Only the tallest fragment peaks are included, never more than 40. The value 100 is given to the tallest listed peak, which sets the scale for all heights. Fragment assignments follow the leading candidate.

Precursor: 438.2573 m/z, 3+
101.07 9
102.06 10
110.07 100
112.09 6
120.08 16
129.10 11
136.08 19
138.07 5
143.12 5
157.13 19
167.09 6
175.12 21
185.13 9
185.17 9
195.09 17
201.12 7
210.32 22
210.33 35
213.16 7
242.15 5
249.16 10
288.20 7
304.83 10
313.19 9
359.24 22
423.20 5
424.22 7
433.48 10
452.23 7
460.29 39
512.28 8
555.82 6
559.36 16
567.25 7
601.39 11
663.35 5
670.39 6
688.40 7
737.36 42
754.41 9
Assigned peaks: 101.07 immonium Q, 102.06 immonium E, 112.09 immonium R-NH3, 157.13 a2, 175.12 y1, 185.13 b2, 242.15 internal-AGL, 288.20 y2, 313.19 b3, 359.24 y3, 460.29 y4, 512.28 b6, 555.82 y11-H2O^2, 559.36 y5, 670.39 y6-H2O, 688.40 y6, 754.41 b8
Interpretation: ALQAAGLEVTAIR
Probability correct: 0.99
Modified residues: none
Theoretical neutral mass: 1311.7510 Da
Precursor error: -0.7 ppm
Explained intensity: 36%
Cleavages seen: 9 of 12
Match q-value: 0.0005
Protein's organism: Bacillus subtilis

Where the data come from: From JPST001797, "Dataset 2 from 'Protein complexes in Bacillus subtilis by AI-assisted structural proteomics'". The sample derives from Bacillus subtilis subsp. subtilis str. 168. Whole-cell crosslinking mass spectrometry maps protein-protein interactions in Bacillus subtilis. Cells were crosslinked in suspension with the cleavable crosslinker DSSO, lysed, and this dataset covers the cell debris (insoluble) proteome, digested, enriched and fractionated by strong cation exchange and peptide size exclusion chromatography. Interactions were used to validate AlphaFold-Multimer structural models. Sample details: strain: 168; material: cell debris (insoluble fraction); treatment: in-cell crosslinking with DSSO; fraction: SCX 14. For digestion, trypsin was used. MS instrument: Q Exactive HF.